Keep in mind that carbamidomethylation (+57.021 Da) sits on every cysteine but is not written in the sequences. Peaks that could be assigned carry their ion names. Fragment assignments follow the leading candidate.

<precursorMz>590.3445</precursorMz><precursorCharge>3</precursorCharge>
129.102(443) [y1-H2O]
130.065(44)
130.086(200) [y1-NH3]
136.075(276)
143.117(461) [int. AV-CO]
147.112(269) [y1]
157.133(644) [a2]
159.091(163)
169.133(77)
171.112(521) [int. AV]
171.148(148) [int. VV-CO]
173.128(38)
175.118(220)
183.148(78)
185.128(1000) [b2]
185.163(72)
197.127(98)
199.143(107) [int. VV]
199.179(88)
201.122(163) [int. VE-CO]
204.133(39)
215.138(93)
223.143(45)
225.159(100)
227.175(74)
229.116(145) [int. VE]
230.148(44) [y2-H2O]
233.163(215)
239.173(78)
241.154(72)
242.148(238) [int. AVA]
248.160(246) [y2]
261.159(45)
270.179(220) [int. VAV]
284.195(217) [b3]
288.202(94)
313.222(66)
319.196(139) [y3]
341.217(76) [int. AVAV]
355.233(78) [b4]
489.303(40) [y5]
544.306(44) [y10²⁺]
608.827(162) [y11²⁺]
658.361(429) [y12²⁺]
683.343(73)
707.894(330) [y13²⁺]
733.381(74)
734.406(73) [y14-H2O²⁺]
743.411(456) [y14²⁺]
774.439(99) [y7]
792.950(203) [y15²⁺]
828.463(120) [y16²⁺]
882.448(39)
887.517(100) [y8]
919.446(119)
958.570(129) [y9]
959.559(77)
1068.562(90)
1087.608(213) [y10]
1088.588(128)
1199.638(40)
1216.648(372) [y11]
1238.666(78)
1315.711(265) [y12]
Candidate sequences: {"IAVAVVEEALREGLATK": "almost certain, 99%"}
Modifications: none
Elemental formula: C78H137N21O25
Bonds covered: 14 of 16
Protein match: Malic enzyme (ME1, B7FRZ7)
Organism: Phaeodactylum tricornutum
Residues whose order the peaks leave open: R11-E12, G13-L14

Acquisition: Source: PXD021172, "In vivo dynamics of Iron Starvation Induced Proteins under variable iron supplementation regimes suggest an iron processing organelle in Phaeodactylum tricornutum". Organism(s): Phaeodactylum tricornutum. Sample details: material: cells. Proteins were digested with trypsin. Mass spectrometer: Q Exactive Plus.